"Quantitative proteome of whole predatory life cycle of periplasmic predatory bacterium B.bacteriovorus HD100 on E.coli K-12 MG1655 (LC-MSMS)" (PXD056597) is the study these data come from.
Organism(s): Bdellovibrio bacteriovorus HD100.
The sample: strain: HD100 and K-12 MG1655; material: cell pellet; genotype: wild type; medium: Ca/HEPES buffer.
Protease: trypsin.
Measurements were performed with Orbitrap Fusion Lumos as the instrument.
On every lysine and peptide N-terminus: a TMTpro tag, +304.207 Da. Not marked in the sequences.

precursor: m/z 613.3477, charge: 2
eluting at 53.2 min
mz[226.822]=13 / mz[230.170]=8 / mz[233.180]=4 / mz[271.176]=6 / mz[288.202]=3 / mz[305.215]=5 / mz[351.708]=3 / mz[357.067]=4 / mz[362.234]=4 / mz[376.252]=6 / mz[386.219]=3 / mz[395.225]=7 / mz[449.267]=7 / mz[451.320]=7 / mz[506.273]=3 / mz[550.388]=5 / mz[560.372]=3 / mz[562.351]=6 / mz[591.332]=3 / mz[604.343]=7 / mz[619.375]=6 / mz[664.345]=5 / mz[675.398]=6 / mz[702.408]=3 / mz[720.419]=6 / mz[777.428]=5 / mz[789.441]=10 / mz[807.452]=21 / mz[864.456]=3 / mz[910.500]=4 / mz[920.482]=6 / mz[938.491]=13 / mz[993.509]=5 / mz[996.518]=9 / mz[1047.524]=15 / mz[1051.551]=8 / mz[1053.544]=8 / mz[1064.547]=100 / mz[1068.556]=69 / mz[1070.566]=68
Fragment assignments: 288.202 (y2 +IR), 506.273 (y4 +SM), 664.345 (y6 +GT), 777.428 (y7 +L), 864.456 (y8 +S), 362.234 (b1 +G), 449.267 (b2 +S), 562.351 (b3 +L), 619.375 (b4 +G), 720.419 (b5 +T), 807.452 (b6 +S), 938.491 (b7 +M), 271.176 (y2-NH3), 702.408 (b5-H2O), 789.441 (b6-H2O), 920.482 (b7-H2O), 910.500 (a7), 604.343 (parent-H2O 2+), 305.215 (cleaved tag)
Top hit: GSLGTSMIR - 0.99
Elemental formula: C45[13C]7H93N13[15N]2O16S; Calculated monoisotopic mass: 1224.6821 Da; Precursor mass error: -1.0 ppm; Explained intensity: 25%; Bonds covered: 7 of 8; From protein: DUF2066 domain-containing protein (Bd2077, Q6MLD5); Residues: 300-308; Observed mass: 1224.681 Da; Order taken from the database: I8-R9